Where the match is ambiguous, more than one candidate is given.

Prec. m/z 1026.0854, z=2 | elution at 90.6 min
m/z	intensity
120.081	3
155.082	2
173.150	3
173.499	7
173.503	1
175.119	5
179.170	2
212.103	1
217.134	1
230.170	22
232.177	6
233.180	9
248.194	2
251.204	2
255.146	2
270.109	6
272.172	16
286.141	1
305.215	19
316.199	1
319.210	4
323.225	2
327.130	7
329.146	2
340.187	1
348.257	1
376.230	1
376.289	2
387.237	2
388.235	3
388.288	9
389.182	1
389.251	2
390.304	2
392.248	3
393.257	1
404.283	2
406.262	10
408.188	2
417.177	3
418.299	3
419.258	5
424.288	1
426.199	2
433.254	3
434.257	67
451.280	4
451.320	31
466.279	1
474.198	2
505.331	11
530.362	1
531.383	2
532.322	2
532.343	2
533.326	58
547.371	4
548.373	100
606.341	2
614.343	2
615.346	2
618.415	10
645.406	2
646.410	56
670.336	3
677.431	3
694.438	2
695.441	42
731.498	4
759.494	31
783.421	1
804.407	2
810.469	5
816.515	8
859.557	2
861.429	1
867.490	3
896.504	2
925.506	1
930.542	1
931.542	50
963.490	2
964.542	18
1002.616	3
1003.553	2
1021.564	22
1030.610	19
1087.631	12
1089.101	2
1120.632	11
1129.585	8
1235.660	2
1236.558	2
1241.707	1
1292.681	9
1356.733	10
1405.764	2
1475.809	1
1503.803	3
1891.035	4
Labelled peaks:
451.320  y1
548.373  y2
695.441  y3
810.469  y4
867.490  y5
964.542  y6
1021.564  y7
1120.632  y8
1235.660  y9
1292.681  y10
1405.764  y11
434.257  b1
533.326  b2
646.410  b3
759.494  b4
816.515  b5
931.542  b6
1030.610  b7
1087.631  b8
1241.707  b10
1356.733  b11
1503.803  b12
530.362  y2-18
677.431  y3-18
1003.553  y7-18
406.262  a1
505.331  a2
618.415  a3
731.498  a4
1002.616  a7
1475.809  a12
155.082  GP internal
212.103  GPG internal
270.109  PGD internal
286.141  LGD internal
327.130  GPGD internal
329.146  GDVG internal
417.177  PGDF internal
120.081  imm(F)
305.215  tag ion
Sequence: [TMTpro]-EVLLGDVGPGDFPK[TMTpro], secure
Modifications: a TMTpro tag on the N-terminus and a TMTpro tag on K14
Molecular formula: C82[13C]14H153N17[15N]4O27
Calculated mass: 2050.1596 Da
Error: -1.6 ppm
Matched intensity: 77%
Cleavages seen: 13 of 13
From protein: Acetyl-coenzyme A transporter 1 (Slc33a1, Q6AYY8)
Organism: Rattus norvegicus
Order not shown by the fragments: none

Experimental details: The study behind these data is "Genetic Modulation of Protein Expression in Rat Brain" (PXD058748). Source species: Rattus norvegicus. Brain proteomes of two parental rat strains and 29 HXB/BXH recombinant inbred strains were profiled by TMT-based proteomics to map genetic regulation of protein expression. Runs are fractions of pooled TMT-labelled samples, so individual strains are mixed within each run. Experimental condition: material: whole brain. Enzyme used for proteolysis: trypsin. The spectra come from Orbitrap Fusion, and fragmentation was by HCD.